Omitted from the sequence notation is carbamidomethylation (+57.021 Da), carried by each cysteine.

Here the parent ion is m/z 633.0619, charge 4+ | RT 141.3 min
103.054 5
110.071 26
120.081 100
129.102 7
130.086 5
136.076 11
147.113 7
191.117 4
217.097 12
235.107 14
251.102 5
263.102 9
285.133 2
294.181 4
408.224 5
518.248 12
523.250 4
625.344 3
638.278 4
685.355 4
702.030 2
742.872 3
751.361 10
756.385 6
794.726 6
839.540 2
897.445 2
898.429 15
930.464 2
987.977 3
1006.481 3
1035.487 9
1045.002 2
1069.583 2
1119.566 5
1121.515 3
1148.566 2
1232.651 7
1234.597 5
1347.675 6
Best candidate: FDYDDERLLTIIHFIN(deam)DNFK
Assignment confidence: 98%
Mods: deamidation on N16
Molecular formula: C117H169N27O36
Calculated monoisotopic mass: 2528.2224 Da
Cleavages seen: 13 of 19
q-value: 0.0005
Protein: Cytochrome P450 2F2 (Cyp2f2, P33267)
Measured neutral mass: 2528.218 Da
Order not shown by the fragments: E6-I11
Matched peaks:
110.071,imm(H)
120.081,imm(F)
129.102,y1-H2O
130.086,y1-NH3
136.076,imm(Y)
147.113,y1
235.107,a2
263.102,b2
285.133,int(HF)
294.181,y2
408.224,y3
518.248,y8++
523.250,y4
625.344,y15+++
638.278,y5
702.030,y17+++
751.361,y6
756.385,y18+++
794.726,y19+++
898.429,y7
1035.487,y8
1148.566,y9

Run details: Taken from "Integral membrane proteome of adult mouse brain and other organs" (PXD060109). Organism(s): Mus musculus. Recorded for this sample: genotype: wild type; material: lung; extract: integral membrane fraction (carbonate-extracted); time: adult. The enzyme used for digestion was trypsin.